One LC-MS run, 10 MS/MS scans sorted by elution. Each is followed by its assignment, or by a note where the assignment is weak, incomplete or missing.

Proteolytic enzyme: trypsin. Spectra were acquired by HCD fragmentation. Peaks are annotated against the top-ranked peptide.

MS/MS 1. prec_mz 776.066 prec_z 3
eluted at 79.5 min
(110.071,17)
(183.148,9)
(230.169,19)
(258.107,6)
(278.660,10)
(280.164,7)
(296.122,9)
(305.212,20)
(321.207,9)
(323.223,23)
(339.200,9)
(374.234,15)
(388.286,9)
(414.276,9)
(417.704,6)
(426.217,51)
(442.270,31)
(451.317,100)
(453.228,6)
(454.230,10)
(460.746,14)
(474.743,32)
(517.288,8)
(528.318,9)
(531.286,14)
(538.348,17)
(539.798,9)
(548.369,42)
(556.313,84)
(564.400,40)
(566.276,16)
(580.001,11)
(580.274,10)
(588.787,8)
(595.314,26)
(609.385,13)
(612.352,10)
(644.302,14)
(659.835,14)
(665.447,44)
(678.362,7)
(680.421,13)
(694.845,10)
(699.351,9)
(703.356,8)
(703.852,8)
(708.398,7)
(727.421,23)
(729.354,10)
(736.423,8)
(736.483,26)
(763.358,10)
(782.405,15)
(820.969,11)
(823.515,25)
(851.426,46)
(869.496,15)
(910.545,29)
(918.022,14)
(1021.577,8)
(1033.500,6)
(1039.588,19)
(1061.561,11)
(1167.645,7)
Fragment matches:
m/z 451.317: y1
m/z 564.400: y2
m/z 665.447: y3
m/z 736.483: y4
m/z 823.515: y5
m/z 910.545: y6
m/z 1039.588: y7
m/z 1167.645: y8
m/z 442.270: b1
m/z 556.313: b2
m/z 278.660: b2^2+
m/z 1021.577: y7-18
m/z 414.276: a1
m/z 528.318: a2
m/z 339.200: internal PLQ
m/z 110.071: imm H
m/z 305.212: whole tag
First choice: [+304.2071]-HNPQS[+79.9663]PLQESSATLK[+304.2071] as its M+1 isotope (prob. 0.90)
Explained intensity: 42%

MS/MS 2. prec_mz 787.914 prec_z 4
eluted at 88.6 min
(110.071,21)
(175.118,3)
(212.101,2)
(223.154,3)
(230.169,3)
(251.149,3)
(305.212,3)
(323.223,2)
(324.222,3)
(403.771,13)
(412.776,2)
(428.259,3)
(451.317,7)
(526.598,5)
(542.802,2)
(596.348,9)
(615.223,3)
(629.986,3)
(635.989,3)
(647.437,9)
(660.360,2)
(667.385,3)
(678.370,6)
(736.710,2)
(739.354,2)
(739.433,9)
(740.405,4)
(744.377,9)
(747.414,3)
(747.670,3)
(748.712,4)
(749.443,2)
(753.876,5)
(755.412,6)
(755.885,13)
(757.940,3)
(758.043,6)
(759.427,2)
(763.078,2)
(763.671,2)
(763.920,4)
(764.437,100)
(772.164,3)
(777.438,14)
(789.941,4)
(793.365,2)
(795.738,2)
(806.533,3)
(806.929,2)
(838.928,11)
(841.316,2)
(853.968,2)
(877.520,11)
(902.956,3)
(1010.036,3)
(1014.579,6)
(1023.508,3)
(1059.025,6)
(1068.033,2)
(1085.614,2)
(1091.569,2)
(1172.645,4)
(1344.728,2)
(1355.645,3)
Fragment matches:
m/z 175.118: y1
m/z 428.259: y4
m/z 596.348: y6
m/z 667.385: y7
m/z 764.437: y8
m/z 877.520: y9
m/z 1014.579: y10
m/z 1085.614: y11
m/z 1172.645: y12
m/z 1344.728: y14
m/z 753.876: b7^2+
m/z 838.928: b9^2+
m/z 902.956: b10^2+
m/z 1068.033: b14^2+
m/z 758.043: b15^3+
m/z 795.738: b16^3+
m/z 747.414: y8-17
m/z 806.533: b2-98
m/z 403.771: b2-98^2+
m/z 542.802: b4-18^2+
m/z 740.405: b8-98^2+
m/z 789.941: b9-98^2+
m/z 853.968: b10-98^2+
m/z 1023.508: b13-18^2+
m/z 1059.025: b14-18^2+
m/z 223.154: internal HL-28
m/z 251.149: internal HL
m/z 110.071: imm H
m/z 305.212: whole tag
First choice: [+304.2071]-K[+304.2071]S[+79.9663]PTM[+15.9949]EQAVQTASAHLPAPAPVGR (prob. 0.98)
Explained intensity: 62%

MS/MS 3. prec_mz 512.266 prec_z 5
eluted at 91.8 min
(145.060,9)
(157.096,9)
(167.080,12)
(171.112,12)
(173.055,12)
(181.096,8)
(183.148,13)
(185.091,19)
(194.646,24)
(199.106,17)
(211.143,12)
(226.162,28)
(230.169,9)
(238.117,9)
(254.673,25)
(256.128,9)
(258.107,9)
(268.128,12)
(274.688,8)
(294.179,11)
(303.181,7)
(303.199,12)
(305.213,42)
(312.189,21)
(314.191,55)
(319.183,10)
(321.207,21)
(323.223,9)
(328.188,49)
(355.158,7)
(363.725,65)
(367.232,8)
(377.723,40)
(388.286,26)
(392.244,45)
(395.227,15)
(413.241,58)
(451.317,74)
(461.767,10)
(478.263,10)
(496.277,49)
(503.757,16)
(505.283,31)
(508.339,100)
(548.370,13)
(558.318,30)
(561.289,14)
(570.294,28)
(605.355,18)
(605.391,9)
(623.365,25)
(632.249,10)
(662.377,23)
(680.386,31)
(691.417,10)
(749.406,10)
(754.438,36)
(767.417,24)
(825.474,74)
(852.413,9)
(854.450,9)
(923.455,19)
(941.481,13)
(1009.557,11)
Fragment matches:
m/z 451.317: y1
m/z 226.162: y1^2+
m/z 508.339: y2
m/z 254.673: y2^2+
m/z 623.365: y3
m/z 312.189: y3^2+
m/z 680.386: y4
m/z 767.417: y5
m/z 854.450: y6
m/z 941.481: y7
m/z 570.294: y9^2+
m/z 392.244: b1
m/z 852.413: b5
m/z 923.455: b6
m/z 605.355: y3-18
m/z 303.181: y3-18^2+
m/z 662.377: y4-18
m/z 749.406: y5-18
m/z 561.289: y9-18^2+
m/z 558.318: b3-98
m/z 754.438: b5-98
m/z 825.474: b6-98
m/z 1009.557: b8-98
m/z 145.060: internal SG
m/z 157.096: internal PS-28
m/z 167.080: internal PS-18
m/z 171.112: internal VA
m/z 173.055: internal GD
m/z 181.096: internal TP-18
m/z 183.148: internal PL-28
m/z 185.091: internal PS
m/z 199.106: internal TP
m/z 211.143: internal PL
m/z 238.117: internal APS-18
m/z 256.128: internal APS
m/z 395.227: internal PSPL
m/z 496.277: internal PSPLT
m/z 305.213: whole tag
First choice: [+304.2071]-SPS[+79.9663]PVAPSPLTPTSSSGDGK[+304.2071] (prob. 0.95)
Explained intensity: 63% | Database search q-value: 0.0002

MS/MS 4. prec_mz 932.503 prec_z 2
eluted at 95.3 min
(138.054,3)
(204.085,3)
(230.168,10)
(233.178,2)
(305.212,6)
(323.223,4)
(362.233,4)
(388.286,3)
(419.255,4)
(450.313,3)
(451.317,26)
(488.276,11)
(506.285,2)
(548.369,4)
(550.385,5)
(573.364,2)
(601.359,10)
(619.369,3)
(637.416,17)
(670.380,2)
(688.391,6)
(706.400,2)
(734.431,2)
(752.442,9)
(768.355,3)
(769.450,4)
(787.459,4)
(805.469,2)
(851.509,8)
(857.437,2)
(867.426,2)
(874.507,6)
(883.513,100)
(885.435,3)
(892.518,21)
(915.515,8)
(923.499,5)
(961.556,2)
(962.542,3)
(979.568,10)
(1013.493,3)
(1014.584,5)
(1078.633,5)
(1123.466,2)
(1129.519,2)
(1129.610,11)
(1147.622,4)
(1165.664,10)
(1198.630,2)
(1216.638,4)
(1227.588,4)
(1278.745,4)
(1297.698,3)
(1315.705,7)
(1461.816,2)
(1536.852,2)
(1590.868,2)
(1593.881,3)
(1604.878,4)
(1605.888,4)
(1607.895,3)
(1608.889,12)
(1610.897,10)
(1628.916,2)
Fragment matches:
m/z 451.317: y1
m/z 550.385: y2
m/z 637.416: y3
m/z 752.442: y4
m/z 851.509: y5
m/z 979.568: y6
m/z 1078.633: y7
m/z 362.233: b1
m/z 419.255: b2
m/z 506.285: b3
m/z 619.369: b4
m/z 885.435: b6
m/z 1013.493: b7
m/z 1227.588: b9
m/z 734.431: y4-18
m/z 961.556: y6-18
m/z 962.542: y6-17
m/z 488.276: b3-18
m/z 601.359: b4-18
m/z 688.391: b5-98
m/z 768.355: b5-18
m/z 787.459: b6-98
m/z 867.426: b6-18
m/z 915.515: b7-98
m/z 1014.584: b8-98
m/z 1129.610: b9-98
m/z 1216.638: b10-98
m/z 1315.705: b11-98
m/z 857.437: a6
m/z 883.513: p-98^2+
m/z 923.499: p-18^2+
m/z 305.212: whole tag
First choice: [+304.2071]-GGSIS[+79.9663]VQVN[+0.9840]SVK[+304.2071] (prob. 0.90)
Explained intensity: 67%

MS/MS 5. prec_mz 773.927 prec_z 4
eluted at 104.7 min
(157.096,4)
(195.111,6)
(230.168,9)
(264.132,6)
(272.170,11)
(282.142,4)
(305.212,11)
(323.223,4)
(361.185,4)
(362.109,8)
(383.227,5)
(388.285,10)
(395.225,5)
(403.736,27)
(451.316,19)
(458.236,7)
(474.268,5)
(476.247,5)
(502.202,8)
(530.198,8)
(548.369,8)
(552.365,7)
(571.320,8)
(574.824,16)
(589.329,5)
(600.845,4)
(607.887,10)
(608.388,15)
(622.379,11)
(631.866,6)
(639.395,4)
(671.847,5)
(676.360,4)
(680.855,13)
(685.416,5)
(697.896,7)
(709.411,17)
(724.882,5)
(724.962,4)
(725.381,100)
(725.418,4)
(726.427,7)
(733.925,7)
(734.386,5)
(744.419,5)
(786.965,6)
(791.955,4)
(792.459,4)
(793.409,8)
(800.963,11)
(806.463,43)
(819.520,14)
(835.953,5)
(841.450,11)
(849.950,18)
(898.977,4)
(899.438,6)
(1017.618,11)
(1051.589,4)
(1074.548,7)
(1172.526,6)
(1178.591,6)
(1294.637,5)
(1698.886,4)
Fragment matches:
m/z 451.316: y1
m/z 622.379: y3
m/z 709.411: y4
m/z 806.463: y5
m/z 403.736: y5^2+
m/z 600.845: y9^2+
m/z 697.896: y11^2+
m/z 680.855: b7^2+
m/z 793.409: b9^2+
m/z 1698.886: b10
m/z 849.950: b10^2+
m/z 395.225: y5-17^2+
m/z 631.866: b7-98^2+
m/z 671.847: b7-18^2+
m/z 744.419: b9-98^2+
m/z 800.963: b10-98^2+
m/z 264.132: internal PPS-18
m/z 282.142: internal PPS
m/z 476.247: internal PPPPS
m/z 589.329: internal PPPPSI
m/z 305.212: whole tag
First choice: [+304.2071]-SS[+79.9663]QGPSK[+304.2071]PQLPPPPSIPSGNK[+304.2071] (prob. 0.45); [+304.2071]-SSQGPS[+79.9663]K[+304.2071]PQLPPPPSIPSGNK[+304.2071] (prob. 0.25); [+304.2071]-S[+79.9663]SQGPSK[+304.2071]PQLPPPPSIPSGNK[+304.2071] (prob. 0.20)
The doubt is over which residue is modified.

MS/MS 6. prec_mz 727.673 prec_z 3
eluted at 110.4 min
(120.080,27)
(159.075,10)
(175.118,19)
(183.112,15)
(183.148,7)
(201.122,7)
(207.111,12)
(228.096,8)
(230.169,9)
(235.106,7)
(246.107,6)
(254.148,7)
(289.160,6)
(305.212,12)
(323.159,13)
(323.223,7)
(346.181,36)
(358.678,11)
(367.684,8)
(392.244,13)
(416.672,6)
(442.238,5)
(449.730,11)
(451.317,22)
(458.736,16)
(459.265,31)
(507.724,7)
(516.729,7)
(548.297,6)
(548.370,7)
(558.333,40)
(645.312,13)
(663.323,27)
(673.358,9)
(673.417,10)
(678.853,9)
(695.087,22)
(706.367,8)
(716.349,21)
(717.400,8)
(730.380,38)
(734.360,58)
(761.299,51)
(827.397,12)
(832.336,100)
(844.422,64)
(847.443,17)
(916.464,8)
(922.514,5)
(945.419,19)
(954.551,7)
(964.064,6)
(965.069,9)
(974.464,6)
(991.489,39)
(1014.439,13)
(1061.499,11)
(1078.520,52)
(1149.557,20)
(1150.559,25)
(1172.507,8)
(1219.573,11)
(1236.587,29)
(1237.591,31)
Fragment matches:
m/z 175.118: y1
m/z 289.160: y2
m/z 346.181: y3
m/z 459.265: y4
m/z 558.333: y5
m/z 673.358: y6
m/z 730.380: y7
m/z 844.422: y8
m/z 991.489: y9
m/z 1078.520: y10
m/z 1149.557: y11
m/z 1236.587: y12
m/z 392.244: b1
m/z 761.299: b4
m/z 832.336: b5
m/z 945.419: b6
m/z 442.238: y4-17
m/z 827.397: y8-17
m/z 974.464: y9-17
m/z 1061.499: y10-17
m/z 1219.573: y12-17
m/z 548.297: b3-98
m/z 663.323: b4-98
m/z 734.360: b5-98
m/z 847.443: b6-98
m/z 1014.439: b7-18
m/z 1172.507: b9-18
m/z 159.075: internal SA
m/z 183.112: internal LS-18
m/z 201.122: internal LS
m/z 207.111: internal SF-28
m/z 228.096: internal SAS-18
m/z 235.106: internal SF
m/z 246.107: internal SAS
m/z 120.080: imm F
m/z 305.212: whole tag
m/z 1150.559: y11 13C
m/z 1237.591: y12 13C
First choice: [+304.2071]-SS[+79.9663]SDALSASFNGDVLGNR (prob. 0.60); [+304.2071]-SSS[+79.9663]DALSASFNGDVLGNR (prob. 0.35)
The doubt is over which residue is modified.

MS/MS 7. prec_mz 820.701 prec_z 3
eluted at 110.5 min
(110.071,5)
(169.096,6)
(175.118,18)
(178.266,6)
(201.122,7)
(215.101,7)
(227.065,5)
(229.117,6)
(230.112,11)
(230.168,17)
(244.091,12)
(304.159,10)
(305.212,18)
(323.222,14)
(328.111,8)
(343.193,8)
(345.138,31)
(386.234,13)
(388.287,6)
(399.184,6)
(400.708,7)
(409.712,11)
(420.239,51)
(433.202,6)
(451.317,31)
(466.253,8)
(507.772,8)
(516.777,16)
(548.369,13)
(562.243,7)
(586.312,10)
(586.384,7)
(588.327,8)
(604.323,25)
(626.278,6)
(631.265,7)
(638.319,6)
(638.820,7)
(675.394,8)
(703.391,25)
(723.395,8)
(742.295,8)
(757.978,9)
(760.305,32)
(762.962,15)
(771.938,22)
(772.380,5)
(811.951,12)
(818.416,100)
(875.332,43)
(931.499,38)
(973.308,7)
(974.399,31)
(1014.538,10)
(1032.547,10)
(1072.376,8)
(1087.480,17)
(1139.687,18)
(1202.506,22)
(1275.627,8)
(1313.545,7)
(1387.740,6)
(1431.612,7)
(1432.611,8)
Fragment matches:
m/z 175.118: y1
m/z 304.159: y2
m/z 433.202: y3
m/z 562.243: y4
m/z 973.308: y7
m/z 1072.376: y8
m/z 420.239: b1
m/z 604.323: b3
m/z 703.391: b4
m/z 818.416: b5
m/z 931.499: b6
m/z 1032.547: b7
m/z 1275.627: b9
m/z 631.265: y5-98
m/z 760.305: y6-98
m/z 875.332: y7-98
m/z 974.399: y8-98
m/z 1087.480: y9-98
m/z 1202.506: y10-98
m/z 1431.612: y12-98
m/z 586.312: b3-18
m/z 1014.538: b7-18
m/z 675.394: a4
m/z 201.122: internal DI-28
m/z 215.101: internal VD
m/z 229.117: internal DI
m/z 230.112: internal TQ
m/z 244.091: internal QD
m/z 343.193: internal ITQ
m/z 345.138: internal TQD
m/z 399.184: internal PSVD
m/z 305.212: whole tag
m/z 1432.611: y12-98 13C
First choice: [+304.2071]-DPSVDITQDLVDES[+79.9663]EEER (prob. 0.99)
Explained intensity: 66% | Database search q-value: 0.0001

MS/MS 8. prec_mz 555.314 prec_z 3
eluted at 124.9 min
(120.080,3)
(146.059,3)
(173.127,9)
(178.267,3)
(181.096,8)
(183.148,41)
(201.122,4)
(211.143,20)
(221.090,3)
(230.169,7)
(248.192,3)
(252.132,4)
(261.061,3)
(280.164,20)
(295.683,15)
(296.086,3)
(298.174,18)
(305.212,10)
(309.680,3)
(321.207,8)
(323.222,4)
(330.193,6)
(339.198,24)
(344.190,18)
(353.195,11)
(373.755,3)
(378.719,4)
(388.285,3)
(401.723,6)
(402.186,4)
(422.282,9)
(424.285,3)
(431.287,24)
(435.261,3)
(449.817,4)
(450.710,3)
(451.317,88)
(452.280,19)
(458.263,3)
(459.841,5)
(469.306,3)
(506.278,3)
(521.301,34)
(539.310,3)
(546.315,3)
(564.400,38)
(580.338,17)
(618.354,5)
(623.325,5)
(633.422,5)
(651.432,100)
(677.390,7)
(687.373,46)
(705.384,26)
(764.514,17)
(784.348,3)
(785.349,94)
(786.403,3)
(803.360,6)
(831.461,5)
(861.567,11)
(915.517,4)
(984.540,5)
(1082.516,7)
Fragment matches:
m/z 451.317: y1
m/z 564.400: y2
m/z 651.432: y3
m/z 764.514: y4
m/z 861.567: y5
m/z 431.287: y5^2+
m/z 452.280: b1
m/z 803.360: b4
m/z 633.422: y3-18
m/z 373.755: y4-18^2+
m/z 422.282: y5-18^2+
m/z 521.301: b2-98
m/z 618.354: b3-98
m/z 705.384: b4-98
m/z 785.349: b4-18
m/z 915.517: b6-98
m/z 1082.516: b7-18
m/z 424.285: a1
m/z 173.127: internal LS-28
m/z 183.148: internal PL-28
m/z 201.122: internal LS
m/z 211.143: internal PL
m/z 280.164: internal SPL-18
m/z 298.174: internal SPL
m/z 120.080: imm F
m/z 305.212: whole tag
First choice: [+304.2071]-FS[+79.9663]PSPLSIK[+304.2071] (prob. 0.98)
Explained intensity: 70%

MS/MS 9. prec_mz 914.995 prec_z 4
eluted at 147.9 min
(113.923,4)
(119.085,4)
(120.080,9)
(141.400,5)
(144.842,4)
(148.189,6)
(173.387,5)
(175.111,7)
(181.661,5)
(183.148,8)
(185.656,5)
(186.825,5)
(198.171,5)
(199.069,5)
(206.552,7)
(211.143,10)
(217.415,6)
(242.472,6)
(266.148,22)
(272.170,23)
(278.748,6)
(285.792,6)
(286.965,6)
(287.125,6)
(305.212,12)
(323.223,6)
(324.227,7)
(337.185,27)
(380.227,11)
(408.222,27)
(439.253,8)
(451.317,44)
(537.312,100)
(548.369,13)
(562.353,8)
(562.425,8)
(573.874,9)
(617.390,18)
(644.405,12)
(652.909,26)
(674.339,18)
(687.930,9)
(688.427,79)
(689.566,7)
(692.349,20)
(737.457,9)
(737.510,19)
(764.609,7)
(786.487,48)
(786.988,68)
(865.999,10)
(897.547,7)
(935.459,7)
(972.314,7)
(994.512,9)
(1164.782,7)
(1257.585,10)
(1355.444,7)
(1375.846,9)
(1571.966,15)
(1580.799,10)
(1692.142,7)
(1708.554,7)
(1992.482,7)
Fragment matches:
m/z 272.170: y2
m/z 537.312: y5
m/z 737.510: b1
m/z 573.874: b6^2+
m/z 617.390: b7^2+
m/z 652.909: b8^2+
m/z 1375.846: b9
m/z 688.427: b9^2+
m/z 1571.966: b11
m/z 786.487: b11^2+
m/z 183.148: internal PL-28
m/z 211.143: internal PL
m/z 266.148: internal PPA
m/z 324.227: internal PLL
m/z 337.185: internal PPAA
m/z 408.222: internal PPAAA
m/z 439.253: internal PLLD
m/z 120.080: imm F
m/z 305.212: whole tag
m/z 786.988: b11^2+ 13C
First choice: [+304.2071]-K[+304.2071]PAAGLSAAPVPPAAAPLLDFS[+79.9663]SDSVPPAPR as its M+1 isotope (prob. 0.45); [+304.2071]-K[+304.2071]PAAGLSAAPVPPAAAPLLDFSS[+79.9663]DSVPPAPR as its M+1 isotope (prob. 0.25); [+304.2071]-K[+304.2071]PAAGLSAAPVPPAAAPLLDFSSDS[+79.9663]VPPAPR as its M+1 isotope (prob. 0.15)
The doubt is over which residue is modified.

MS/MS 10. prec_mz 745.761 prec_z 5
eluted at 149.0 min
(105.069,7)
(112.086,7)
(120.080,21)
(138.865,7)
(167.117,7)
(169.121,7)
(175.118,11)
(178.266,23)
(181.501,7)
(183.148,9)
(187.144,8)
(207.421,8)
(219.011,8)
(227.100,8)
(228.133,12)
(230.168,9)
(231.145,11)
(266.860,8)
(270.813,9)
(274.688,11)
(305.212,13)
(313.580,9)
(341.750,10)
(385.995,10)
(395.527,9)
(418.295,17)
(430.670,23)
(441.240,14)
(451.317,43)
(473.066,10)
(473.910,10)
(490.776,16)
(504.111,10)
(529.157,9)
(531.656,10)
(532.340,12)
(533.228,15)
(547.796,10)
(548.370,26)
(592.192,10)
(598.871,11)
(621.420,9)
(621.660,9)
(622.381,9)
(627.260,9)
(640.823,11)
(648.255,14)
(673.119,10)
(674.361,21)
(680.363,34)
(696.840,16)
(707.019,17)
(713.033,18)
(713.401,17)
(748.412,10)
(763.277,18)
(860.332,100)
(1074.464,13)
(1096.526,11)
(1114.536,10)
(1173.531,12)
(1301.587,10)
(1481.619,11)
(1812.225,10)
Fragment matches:
m/z 175.118: y1
m/z 533.228: y4
m/z 648.255: y5
m/z 763.277: y6
m/z 860.332: y7
m/z 430.670: y7^2+
m/z 1074.464: y9
m/z 1173.531: y10
m/z 1301.587: y11
m/z 418.295: b1
m/z 532.340: b2
m/z 1096.526: b7
m/z 112.086: imm R-17
m/z 305.212: whole tag
First choice: [+304.2071]-INSS[+79.9663]PNVNTTASGVEDLNIIQVTIPDDDNER (prob. 0.70); [+304.2071]-INS[+79.9663]SPNVNTTASGVEDLNIIQVTIPDDDNER (prob. 0.20)
The doubt is over which residue is modified.